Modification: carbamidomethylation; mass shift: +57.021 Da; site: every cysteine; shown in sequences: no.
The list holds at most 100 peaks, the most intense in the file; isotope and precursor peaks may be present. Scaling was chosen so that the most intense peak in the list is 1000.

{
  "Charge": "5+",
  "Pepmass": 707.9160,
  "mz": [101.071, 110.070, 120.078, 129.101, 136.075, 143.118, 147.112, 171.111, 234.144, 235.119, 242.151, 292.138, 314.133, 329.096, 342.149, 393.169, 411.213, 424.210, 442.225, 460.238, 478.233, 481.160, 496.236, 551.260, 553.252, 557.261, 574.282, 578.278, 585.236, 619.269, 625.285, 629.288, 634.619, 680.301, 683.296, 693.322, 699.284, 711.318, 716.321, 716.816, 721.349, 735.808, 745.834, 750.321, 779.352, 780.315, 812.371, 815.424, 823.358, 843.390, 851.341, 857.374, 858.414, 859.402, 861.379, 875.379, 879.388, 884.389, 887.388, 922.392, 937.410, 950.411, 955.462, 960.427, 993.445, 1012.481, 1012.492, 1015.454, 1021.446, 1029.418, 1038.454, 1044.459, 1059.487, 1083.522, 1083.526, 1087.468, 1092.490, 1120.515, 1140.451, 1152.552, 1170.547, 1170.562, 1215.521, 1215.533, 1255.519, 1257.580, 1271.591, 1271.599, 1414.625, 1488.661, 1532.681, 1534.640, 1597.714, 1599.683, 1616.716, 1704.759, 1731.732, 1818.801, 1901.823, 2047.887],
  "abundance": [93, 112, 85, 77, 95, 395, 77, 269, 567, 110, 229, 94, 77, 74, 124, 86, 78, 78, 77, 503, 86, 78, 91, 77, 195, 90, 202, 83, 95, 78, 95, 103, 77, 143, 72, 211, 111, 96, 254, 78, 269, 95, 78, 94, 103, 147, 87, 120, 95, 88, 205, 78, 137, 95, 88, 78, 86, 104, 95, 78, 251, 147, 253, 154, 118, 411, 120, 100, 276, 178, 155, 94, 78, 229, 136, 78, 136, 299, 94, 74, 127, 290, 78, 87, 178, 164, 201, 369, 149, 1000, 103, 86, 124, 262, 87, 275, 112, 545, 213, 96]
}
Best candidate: GLAEGDHGFHVHQFGDNTQGCTSAGPHFNPESK (0.99)
Mods: only the fixed ones; Formula: C151H215N47O51S; Cleavages seen: 25 of 32; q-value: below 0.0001; From protein: Superoxide dismutase [Cu-Zn] (SOD1, P04178); Position in protein: 37-69; Taxon: Sus scrofa
Peak assignments:
* 1488.661 = y14
* 234.144 = y2
* 1818.801 = b17
* 460.238 = y4
* 1012.481 = y9
* 143.118 = a2
* 1271.599 = y12
* 1120.515 = b11
* 1021.446 = b10
* 1704.759 = b16
* 171.111 = b2
* 721.349 = y6
* 1599.683 = y15-NH3
* 716.321 = y13²⁺
* 955.462 = y8
* 1083.522 = y10
* 242.151 = b3
* 1901.823 = b18-H2O
* 693.322 = b13²⁺
* 574.282 = y5
* 1257.580 = b12
* 960.427 = b18²⁺
* 1414.625 = y13-NH3
* 680.301 = b7
* 858.414 = y7
* 1170.547 = y11
* 110.070 = imm(H)
* 235.119 = internal PH
* 884.389 = b9
* 629.288 = b12²⁺
* 1532.681 = b14
* 1015.454 = b19-H2O²⁺
* 2047.887 = b19
* 292.138 = internal GPH
* 1044.459 = b20-NH3²⁺
* 101.071 = imm(Q)
* 557.261 = y5-NH3
* 1616.716 = y15
* 478.233 = y8²⁺
* 120.078 = imm(F)
* 129.101 = y1-H2O
* 314.133 = internal PES
* 147.112 = y1
* 442.225 = y4-H2O
* 1152.552 = y11-H2O
* 683.296 = b19³⁺

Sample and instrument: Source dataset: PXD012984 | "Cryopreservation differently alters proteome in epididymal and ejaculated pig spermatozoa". Sample origin: Sus scrofa domesticus. The sample: material: spermatozoa. Proteins were digested with trypsin. Instrument = TripleTOF 5600.